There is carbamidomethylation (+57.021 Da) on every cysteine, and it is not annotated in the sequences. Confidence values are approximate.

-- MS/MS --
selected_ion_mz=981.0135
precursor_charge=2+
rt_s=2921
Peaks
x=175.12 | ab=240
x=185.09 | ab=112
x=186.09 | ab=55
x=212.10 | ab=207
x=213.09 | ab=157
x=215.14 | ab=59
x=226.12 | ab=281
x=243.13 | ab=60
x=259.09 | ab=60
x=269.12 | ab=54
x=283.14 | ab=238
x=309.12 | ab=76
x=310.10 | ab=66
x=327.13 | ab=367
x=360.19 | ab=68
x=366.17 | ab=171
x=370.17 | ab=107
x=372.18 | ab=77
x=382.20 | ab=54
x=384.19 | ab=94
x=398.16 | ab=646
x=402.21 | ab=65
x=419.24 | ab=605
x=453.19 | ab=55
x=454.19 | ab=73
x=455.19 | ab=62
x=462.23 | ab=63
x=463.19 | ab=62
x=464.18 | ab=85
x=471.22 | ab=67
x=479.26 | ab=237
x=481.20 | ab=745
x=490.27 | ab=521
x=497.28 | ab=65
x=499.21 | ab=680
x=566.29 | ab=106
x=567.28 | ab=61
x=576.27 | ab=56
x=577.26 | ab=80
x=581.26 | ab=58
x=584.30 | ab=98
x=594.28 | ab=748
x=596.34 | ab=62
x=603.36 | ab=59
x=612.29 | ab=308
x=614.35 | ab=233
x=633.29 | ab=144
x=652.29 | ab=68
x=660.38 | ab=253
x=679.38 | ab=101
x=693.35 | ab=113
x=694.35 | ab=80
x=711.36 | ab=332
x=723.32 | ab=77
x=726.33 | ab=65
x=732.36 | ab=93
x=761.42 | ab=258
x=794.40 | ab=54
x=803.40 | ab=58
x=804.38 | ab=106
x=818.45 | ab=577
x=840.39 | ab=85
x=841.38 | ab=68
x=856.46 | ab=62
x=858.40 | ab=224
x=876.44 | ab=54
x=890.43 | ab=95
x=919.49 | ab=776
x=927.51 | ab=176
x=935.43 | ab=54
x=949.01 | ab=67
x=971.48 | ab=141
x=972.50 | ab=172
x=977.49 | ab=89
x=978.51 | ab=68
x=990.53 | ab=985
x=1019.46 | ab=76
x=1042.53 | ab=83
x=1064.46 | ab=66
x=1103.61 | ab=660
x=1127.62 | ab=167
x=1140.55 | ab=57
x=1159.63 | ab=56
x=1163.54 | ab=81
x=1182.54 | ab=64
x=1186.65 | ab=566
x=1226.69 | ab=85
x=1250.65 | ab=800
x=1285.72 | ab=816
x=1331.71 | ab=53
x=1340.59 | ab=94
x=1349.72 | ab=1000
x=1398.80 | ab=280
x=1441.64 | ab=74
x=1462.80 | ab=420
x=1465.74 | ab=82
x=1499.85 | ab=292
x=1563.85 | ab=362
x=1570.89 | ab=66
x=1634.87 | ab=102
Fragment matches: 175.12 is y1, 185.09 is a2, 186.09 is NA internal, 212.10 is PN internal, 213.09 is b2, 215.14 is TI internal, 283.14 is PNA internal, 309.12 is b3-H2O, 310.10 is b3-NH3, 327.13 is b3, 360.19 is IVM[+15.9949] internal, 370.17 is a4, 384.19 is PNAT internal, 398.16 is b4, 402.21 is y3-NH3, 419.24 is y3, 471.22 is a5, 481.20 is b5-H2O, 490.27 is y4, 499.21 is b5, 584.30 is a6, 594.28 is b6-H2O, 596.34 is PNATIV internal, 603.36 is y5, 612.29 is b6, 660.38 is y6, 693.35 is b7-H2O, 711.36 is b7, 761.42 is y7, 794.40 is b8-CH4SO, 818.45 is y8, 840.39 is b8-H2O, 841.38 is b8-NH3, 858.40 is b8, 919.49 is y9, 949.01 is p-CH4SO²⁺, 971.48 is b9, 990.53 is y10, 1042.53 is b10, 1103.61 is y11, 1186.65 is y12-CH4SO, 1250.65 is y12, 1285.72 is y13-CH4SO, 1331.71 is y13-H2O, 1349.72 is y13, 1398.80 is y14-CH4SO, 1462.80 is y14, 1499.85 is y15-CH4SO, 1563.85 is y15, 1570.89 is y16-CH4SO, 1634.87 is y16
Best hit: DPNATIVM[+15.9949]LATGTGIAPFR
Confidence: firm, 99%
Lower-ranked matches: none
PTMs: oxidation on M8; Theoretical neutral mass: 1960.0088 Da; Explained intensity: 78%; Source protein: ferredoxin--NADP(+) reductase (A0A481NUV9); Residues: 208-226; Order taken from the database: D1-P2, P17-F18

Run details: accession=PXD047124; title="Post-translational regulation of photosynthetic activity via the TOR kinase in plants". Source organism: Nicotiana benthamiana. Conditions of this sample: material: leaf; treatment: biotin labelling; time: 30 min; extract: streptavidin enrichment of biotinylated proteins. Digestion was done with trypsin. Instrument used: Q Exactive. Fragmentation used: HCD.